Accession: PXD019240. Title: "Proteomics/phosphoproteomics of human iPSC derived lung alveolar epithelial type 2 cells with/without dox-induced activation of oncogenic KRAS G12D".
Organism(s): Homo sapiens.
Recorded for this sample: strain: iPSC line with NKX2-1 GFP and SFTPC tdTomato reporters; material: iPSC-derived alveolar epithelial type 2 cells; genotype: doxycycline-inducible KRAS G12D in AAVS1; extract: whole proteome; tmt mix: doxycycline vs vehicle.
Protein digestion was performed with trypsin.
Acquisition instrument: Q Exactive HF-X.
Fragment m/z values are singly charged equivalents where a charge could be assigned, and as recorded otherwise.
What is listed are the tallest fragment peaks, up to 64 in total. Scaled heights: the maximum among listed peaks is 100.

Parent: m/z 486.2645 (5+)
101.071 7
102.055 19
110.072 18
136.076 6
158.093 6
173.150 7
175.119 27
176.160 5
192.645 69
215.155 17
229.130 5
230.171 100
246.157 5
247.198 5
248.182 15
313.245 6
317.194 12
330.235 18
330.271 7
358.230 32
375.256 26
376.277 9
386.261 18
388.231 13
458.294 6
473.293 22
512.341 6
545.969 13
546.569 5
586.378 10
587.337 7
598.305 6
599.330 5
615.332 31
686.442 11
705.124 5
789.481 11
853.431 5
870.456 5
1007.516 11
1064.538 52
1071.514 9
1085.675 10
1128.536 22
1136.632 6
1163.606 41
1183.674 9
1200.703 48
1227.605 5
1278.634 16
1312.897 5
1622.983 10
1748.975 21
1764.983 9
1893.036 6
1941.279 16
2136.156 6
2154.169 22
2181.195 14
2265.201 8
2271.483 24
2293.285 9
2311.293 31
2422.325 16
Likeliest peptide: (tmt)-QQELK(tmt)DVGHRDQM(ox)AAAR, 99%
PTMs: a TMT 6/10/11-plex tag on the N-terminus, a TMT 6/10/11-plex tag on K5 and oxidation on M13 | Theoretical neutral mass: 2426.2854 Da | Share of listed intensity explained: 58% | Backbone bonds with an ion: 12 of 16 | Protein: Catenin alpha-1 (CTNNA1, P35221) | Position in protein: 195-211 | Protein's organism: Homo sapiens | Neutral mass: 2426.286 Da
Fragment assignments: 175.119 y1, 246.157 y2, 317.194 y3, 388.231 y4, 1071.514 y9, 1128.536 y10, 1227.605 y11, 358.230 b1, 615.332 b3, 1085.675 b5, 1200.703 b6, 1764.983 b11, 1893.036 b12, 158.093 y1-NH3, 229.130 y2-NH3, 599.330 y6-CH4SO, 870.456 y8-CH4SO, 1007.516 y9-CH4SO, 1064.538 y10-CH4SO, 1163.606 y11-CH4SO, 1278.634 y12-CH4SO, 1748.975 y14-CH4SO, 598.305 b3-NH3, 1183.674 b6-NH3, 330.235 a1, 458.294 a2, 587.337 a3, 586.378 LK(tmt)D internal, 101.071 Q immonium, 102.055 E immonium, 110.072 H immonium, 230.171 intact tag